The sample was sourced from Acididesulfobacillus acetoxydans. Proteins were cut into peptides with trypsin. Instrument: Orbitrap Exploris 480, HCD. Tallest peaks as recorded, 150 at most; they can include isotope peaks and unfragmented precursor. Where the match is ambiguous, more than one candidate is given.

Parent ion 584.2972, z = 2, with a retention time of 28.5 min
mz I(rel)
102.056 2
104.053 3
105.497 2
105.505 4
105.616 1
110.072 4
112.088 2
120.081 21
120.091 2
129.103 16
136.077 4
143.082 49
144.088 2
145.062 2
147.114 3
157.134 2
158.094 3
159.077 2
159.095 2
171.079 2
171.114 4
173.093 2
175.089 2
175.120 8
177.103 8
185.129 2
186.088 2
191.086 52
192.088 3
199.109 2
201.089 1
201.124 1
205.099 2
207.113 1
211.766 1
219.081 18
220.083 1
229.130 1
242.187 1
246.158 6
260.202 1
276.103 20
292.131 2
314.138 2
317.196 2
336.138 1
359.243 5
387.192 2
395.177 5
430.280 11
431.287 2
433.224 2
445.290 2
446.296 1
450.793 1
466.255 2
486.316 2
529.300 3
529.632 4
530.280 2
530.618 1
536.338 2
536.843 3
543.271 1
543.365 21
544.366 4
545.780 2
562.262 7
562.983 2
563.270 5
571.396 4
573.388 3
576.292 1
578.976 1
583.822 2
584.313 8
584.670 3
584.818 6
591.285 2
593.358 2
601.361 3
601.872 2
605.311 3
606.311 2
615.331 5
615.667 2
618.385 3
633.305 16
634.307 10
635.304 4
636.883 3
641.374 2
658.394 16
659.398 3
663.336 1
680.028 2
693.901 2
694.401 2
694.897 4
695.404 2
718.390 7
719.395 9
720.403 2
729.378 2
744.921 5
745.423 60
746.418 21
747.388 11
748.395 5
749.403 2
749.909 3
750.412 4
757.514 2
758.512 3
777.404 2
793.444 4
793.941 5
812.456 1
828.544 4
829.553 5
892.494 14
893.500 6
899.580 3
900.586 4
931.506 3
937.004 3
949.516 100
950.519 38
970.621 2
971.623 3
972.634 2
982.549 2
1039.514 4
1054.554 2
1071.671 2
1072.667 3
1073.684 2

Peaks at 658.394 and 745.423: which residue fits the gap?
The peaks are 87.029 apart, matching serine (S) with residue mass 87.032.

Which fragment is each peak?
949.516: y9, 745.423: y7, 191.086: a2, 950.519: y9 isotope, 120.081: imm. F, 543.365: y5, 276.103: b3, 219.081: b2, 658.394: y6, 892.494: y8, 430.280: y4, 175.120: y1, 177.103: int(GF-CO), 893.500: y8 isotope, 246.158: y2, 359.243: y3, 544.366: y5 isotope, 659.398: y6 isotope, 104.053: imm. M, 931.506: y9-H2O, 158.094: y1-NH3, 192.088: a2 isotope, 387.192: int(SDLA), 157.134: int(LA-CO), 205.099: int(GF), 466.255: y9-H2O^2, 292.131: int(GFS), 112.088: imm. R-NH3, 431.287: y4 isotope, 185.129: int(LA), 220.083: b2 isotope, 229.130: y2-NH3, 336.138: int(MGF)

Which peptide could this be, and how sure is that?
* SMGFSDLAIAR [almost certain]
Probably mixed in: RFEEALPTDAETAAAALKKAAR (4+), giving 317.196: y3, 433.224: b3, 445.290: y4, 562.262: b4, 573.388: y5, 633.305: b5, 757.514: y7, 828.544: y8, 899.580: y9, 970.621: y10, 1071.671: y11